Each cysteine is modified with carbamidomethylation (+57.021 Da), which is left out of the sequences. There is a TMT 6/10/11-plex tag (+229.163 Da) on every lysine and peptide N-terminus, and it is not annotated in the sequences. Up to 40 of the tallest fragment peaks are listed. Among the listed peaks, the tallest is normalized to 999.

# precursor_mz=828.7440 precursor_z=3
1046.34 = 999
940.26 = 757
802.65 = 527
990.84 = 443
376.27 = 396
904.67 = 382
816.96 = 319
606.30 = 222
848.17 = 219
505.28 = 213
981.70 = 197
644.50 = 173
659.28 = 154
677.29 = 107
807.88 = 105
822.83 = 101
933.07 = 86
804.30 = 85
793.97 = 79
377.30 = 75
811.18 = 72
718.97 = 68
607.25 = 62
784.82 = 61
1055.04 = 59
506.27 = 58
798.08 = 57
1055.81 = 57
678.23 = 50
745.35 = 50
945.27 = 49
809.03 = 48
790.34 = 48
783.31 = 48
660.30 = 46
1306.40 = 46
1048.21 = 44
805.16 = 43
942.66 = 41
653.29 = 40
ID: AASSGAAAEDSSAMEELATEK [90%]
PTMs: only the fixed ones; Protein match: Sodium/hydrogen exchanger 7 (Slc9a7, Q8BLV3); Residues: 41-61; Taxon: Mus musculus; Measured neutral mass: 2483.210 Da; Cleavage: one end was not made by the enzyme
Ions assigned: 376.27 [y1 +K] | 505.28 [y2 +E] | 606.30 [y3 +T] | 677.29 [y4 +A] | 790.34 [y5 +L] | 745.35 [b7] | 945.27 [b9 +AE] | 653.29 [b13^2+] | 718.97 [b14^2+ +M] | 783.31 [b15^2+ +E] | 848.17 [b16^2+ +E] | 904.67 [b17^2+ +L] | 940.26 [b18^2+ +A] | 990.84 [b19^2+ +T] | 1055.04 [b20^2+ +E] | 659.28 [y4-18] | 644.50 [b13-18^2+] | 981.70 [b19-18^2+] | 1046.34 [b20-18^2+] | 822.83 [prec-18^3+] | 377.30 [y1 iso1] | 506.27 [y2 iso1] | 607.25 [y3 iso1] | 678.23 [y4 iso1]

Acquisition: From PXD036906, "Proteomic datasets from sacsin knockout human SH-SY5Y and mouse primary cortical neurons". This sample is of Mus musculus origin. Proteolysis was carried out with trypsin. Fragmentation was done with CID. Low-resolution MS/MS; allow 0.5 m/z on fragment masses.